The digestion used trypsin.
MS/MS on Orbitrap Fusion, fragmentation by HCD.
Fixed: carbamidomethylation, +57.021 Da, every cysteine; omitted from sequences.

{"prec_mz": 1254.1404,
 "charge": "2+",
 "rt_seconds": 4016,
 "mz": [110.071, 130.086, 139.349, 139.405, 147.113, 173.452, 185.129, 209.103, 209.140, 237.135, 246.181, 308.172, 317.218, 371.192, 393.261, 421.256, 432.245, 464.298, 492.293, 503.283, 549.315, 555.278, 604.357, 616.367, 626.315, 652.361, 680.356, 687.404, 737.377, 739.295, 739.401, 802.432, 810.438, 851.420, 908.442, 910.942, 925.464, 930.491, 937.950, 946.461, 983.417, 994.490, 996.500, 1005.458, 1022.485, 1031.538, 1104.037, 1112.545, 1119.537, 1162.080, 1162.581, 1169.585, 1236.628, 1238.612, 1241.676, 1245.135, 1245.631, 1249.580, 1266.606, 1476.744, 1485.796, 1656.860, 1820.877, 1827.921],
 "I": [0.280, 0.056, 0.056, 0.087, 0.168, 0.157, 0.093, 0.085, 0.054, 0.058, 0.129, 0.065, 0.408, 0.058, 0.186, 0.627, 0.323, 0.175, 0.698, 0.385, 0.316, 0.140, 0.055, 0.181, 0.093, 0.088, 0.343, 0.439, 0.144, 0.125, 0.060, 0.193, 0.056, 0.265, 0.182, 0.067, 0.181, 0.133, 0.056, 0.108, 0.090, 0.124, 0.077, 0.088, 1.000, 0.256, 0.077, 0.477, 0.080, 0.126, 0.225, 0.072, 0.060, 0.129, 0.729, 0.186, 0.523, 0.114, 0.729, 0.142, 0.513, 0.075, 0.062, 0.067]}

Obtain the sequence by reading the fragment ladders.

The 2+ precursor at m/z 1254.1404 corresponds to a neutral mass of 2506.266 Da.

y series, C-terminal residue first, counted from water plus a proton (19.018):
y1 147.113: +128.095 = K
y2 246.181: +99.068 = V
y3 317.218: +71.037 = A
y4 432.245: +115.027 = D
y5 503.283: +71.038 = A
y6 616.367: +113.084 = L/I
y7 687.404: +71.037 = A
y8 802.432: +115.028 = D
y9 930.491: +128.059 = Q
y10 1031.538: +101.047 = T
y12 1241.676: +210.138 = a gap that could be L/I + P
y14 1485.796: +244.120 = a gap that could be F + P, or L/I + M
y16 1656.860: +171.064 = a gap that could be G + N
y18 1827.921: +171.061 = a gap that could be G + N
Mass difference, last y ion to MH+: 679.35 = a gap, left open

b ladder (N-terminus first), start = proton (1.007):
b2 185.129: +184.122 = a gap that could be A + L/I
b4 421.256: +236.127 = a gap that could be H + V
b5 492.293: +71.037 = A
b6 549.315: +57.022 = G
b7 680.356: +131.041 = M
b8 737.377: +57.021 = G
b9 851.420: +114.043 = N
b10 908.442: +57.022 = G
b11 1022.485: +114.043 = N
b12 1119.537: +97.052 = P
b13 1266.606: +147.069 = F
b15 1476.744: +210.138 = a gap that could be L/I + P
b? 1820.877: +344.133 = a gap, left open

These steps get as far as <184.122><236.127>AGMGNGNPF<210.138>TQDALADAVK, leaving the gaps open. Leu and Ile weigh the same, so both are written L.

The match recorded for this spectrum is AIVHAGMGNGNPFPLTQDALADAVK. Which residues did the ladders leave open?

AI accounts for the 184.122 gap (calc. 184.121).
VH accounts for the 236.127 gap (calc. 236.127).
PL accounts for the 210.138 gap (calc. 210.137).
The peptide's calculated mass is 2506.264 Da.

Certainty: 99%
Annotated peaks: 110.07 is Imm-H, 130.09 is y1-17, 147.11 is y1, 185.13 is b2, 209.10 is internal HA, 209.14 is internal VH-28, 237.14 is internal VH, 246.18 is y2, 308.17 is internal VHA, 317.22 is y3, 371.19 is internal DALA, 393.26 is a4, 421.26 is b4, 432.25 is y4, 464.30 is a5, 492.29 is b5, 503.28 is y5, 549.32 is b6, 555.28 is internal PLTQD, 616.37 is y6, 626.32 is internal PLTQDA, 652.36 is a7, 680.36 is b7, 687.40 is y7, 737.38 is b8, 802.43 is y8, 851.42 is b9, 908.44 is b10, 910.94 is b18^2+, 930.49 is y9, 937.95 is b19-17^2+, 946.46 is b19^2+, 994.49 is b20-17^2+, 1005.46 is b11-17, 1022.49 is b11, 1031.54 is y10, 1104.04 is y22-17^2+, 1112.55 is y22^2+, 1119.54 is b12, 1162.08 is y23^2+, 1162.58 is y23^2+ isotope, 1238.61 is a13, 1241.68 is y12, 1245.14 is precursor-18^2+, 1245.63 is precursor-17^2+, 1249.58 is b13-17, 1266.61 is b13, 1476.74 is b15, 1485.80 is y14, 1656.86 is y16, 1820.88 is b18, 1827.92 is y18